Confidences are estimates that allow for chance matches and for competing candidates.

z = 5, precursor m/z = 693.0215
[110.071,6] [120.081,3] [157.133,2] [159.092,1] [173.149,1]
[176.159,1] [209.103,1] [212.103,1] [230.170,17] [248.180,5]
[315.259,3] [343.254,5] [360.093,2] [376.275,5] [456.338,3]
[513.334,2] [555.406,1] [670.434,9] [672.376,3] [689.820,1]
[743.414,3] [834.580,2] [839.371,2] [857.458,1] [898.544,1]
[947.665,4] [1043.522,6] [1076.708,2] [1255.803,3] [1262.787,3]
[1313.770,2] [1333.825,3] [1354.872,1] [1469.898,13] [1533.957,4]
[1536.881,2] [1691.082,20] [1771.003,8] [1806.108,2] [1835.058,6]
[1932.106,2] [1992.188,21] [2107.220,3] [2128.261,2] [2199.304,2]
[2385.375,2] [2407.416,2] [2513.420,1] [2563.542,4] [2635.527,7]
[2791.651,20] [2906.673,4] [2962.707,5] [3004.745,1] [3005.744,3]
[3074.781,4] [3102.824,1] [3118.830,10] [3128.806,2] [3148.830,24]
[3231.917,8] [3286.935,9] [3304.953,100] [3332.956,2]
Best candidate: (+229.16)-ILVDVEK(+229.16)VDWDK(+229.16)AWEITK(+229.16)K(+229.16)
P(correct): 99%
Formula: C148[13C]20H271N30[15N]5O41
Precursor mass error: -0.2 ppm
Matched intensity: 44%
Backbone bonds with an ion: 16 of 18
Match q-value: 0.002
Peak annotations: 1992.188 = y10, 2791.651 = y15, 1691.082 = y8, 230.170 = cleaved tag, 1469.898 = b9, 3118.830 = y18, 670.434 = b4, 1771.003 = b11, 376.275 = y1, 343.254 = b1, 947.665 = y4, 2563.542 = y13, 2906.673 = y16, 1262.787 = y6, 3005.744 = y17, 456.338 = b2, 1333.825 = y7, 315.259 = a1, 1255.803 = b7, 2107.220 = y11, 2128.261 = b12, 834.580 = y3, 2199.304 = b13, 1076.708 = y5, 1806.108 = y9, 2385.375 = b14, 555.406 = b3, 159.092 = immonium W, 898.544 = b6, 1354.872 = b8

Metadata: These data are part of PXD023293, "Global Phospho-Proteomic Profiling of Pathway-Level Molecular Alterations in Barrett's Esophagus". The biological material was derived from Homo sapiens. Conditions of this sample: material: esophageal biopsy; multiplexed: Barrett's esophagus, paired adjacent normal and non-Barrett's control biopsies. Proteins were subjected to digestion with trypsin. Spectra were acquired on Q Exactive HF-X. Fragment peaks have been charge-reduced to 1+ wherever their charge could be determined.